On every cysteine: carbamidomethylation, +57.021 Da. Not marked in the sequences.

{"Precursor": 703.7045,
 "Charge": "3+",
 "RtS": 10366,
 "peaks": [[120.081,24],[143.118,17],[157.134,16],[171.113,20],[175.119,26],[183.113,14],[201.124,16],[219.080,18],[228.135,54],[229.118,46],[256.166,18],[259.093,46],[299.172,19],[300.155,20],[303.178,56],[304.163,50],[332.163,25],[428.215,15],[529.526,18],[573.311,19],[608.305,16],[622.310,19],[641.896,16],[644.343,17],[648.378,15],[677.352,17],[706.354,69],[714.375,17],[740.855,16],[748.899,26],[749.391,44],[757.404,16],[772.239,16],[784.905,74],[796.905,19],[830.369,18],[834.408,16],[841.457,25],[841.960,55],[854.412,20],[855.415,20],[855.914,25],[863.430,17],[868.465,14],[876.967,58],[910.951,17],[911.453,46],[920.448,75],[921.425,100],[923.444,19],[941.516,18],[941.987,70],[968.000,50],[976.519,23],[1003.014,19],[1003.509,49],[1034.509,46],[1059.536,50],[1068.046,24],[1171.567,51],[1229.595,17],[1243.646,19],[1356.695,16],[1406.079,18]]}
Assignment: GAVEALAAALAHISGATSVDQ(deam)R
Reliability: very high, 99%
Mods: deamidation on Q21
Precursor error: +2.6 ppm
Protein: Nucleolar RNA helicase 2 (DDX21, Q9NR30)
Position in protein: 606-627
Neutral mass: 2108.092 Da
Peaks accounted for: 921.43: y9, 784.91: y16²⁺, 876.97: y18²⁺, 228.14: b3, 1171.57: y11, 304.16: y2, 968.00: b21²⁺, 1034.51: y10, 749.39: y15²⁺, 175.12: y1, 841.46: y17²⁺, 300.16: internal AVE, 256.17: internal ALA, 834.41: y8, 428.22: b5, 868.47: y18-NH3²⁺

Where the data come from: The sample was obtained from Homo sapiens. Sample conditions: run type: fraction series; strain: HEK293; material: cells; dose: 250 µg peptide; fraction: 03. Proteins were digested with trypsin. Fragmentation: HCD.